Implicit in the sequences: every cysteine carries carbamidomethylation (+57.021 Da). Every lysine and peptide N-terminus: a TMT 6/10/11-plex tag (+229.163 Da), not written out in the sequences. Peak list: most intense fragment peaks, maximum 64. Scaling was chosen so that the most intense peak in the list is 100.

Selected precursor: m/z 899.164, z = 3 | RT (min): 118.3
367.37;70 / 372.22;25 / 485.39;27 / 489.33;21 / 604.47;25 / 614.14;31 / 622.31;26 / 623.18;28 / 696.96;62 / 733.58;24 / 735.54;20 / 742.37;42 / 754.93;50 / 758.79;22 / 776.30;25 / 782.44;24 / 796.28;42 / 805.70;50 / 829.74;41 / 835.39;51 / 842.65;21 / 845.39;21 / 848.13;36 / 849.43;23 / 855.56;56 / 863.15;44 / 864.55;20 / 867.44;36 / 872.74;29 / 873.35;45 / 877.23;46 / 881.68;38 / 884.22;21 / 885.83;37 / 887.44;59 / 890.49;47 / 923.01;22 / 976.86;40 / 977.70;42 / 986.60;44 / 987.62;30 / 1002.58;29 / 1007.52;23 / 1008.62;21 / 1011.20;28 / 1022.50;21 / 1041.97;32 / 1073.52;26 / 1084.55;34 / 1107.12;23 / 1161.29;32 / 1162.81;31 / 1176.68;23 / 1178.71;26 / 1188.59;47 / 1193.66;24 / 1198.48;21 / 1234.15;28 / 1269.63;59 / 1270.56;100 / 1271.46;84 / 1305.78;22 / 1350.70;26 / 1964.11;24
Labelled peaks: 733.58 [y2 +KK]; 367.37 [y2++]; 1178.71 [y7]; 696.96 [y9++ +IT]; 754.93 [y10++ +D]; 855.56 [y12++ +SD]; 977.70 [y14++ +ML]; 1041.97 [y15++ +Q]; 1162.81 [y17++ +LE]; 1198.48 [y18++ +A]; 372.22 [b2 +AA]; 485.39 [b3 +L]; 614.14 [b4 +E]; 742.37 [b5 +Q]; 873.35 [b6 +M]; 986.60 [b7 +L]; 1073.52 [b8 +S]; 1188.59 [b9 +D]; 845.39 [a6]; 987.62 [b7 M+1]
Peptide candidates: {"AALEQMLSDDITTTGADKK": "very strong, 99%"}
Intensity explained: 34% | Bonds covered: 12 of 18 | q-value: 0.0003 | Protein match: WD40 repeat protein (PAPYR_4165, A0ABQ8UMS2) | Taxon: Paratrimastix pyriformis | Precursor neutral mass: 2694.470 Da | Residues the ladder does not order: I11-T12, T13-D17

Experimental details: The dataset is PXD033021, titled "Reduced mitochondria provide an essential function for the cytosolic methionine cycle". The analysed material came from Paratrimastix pyriformis. Differential centrifugation fractions (9 pellets plus cytosol); SP3 trypsin digestion; TMT10plex labelling; pooled and high-pH reversed-phase fractionated into 8 fractions; nanoLC on 50 cm EASY-Spray column, Orbitrap Fusion SPS-MS3. Experimental condition: material: cells; tmt channels: differential centrifugation subcellular fractions (LOPIT). The proteins were cleaved with trypsin. Mass spectrometer Orbitrap Fusion, fragmentation CID. Expect fragment mass errors of up to 0.5 m/z.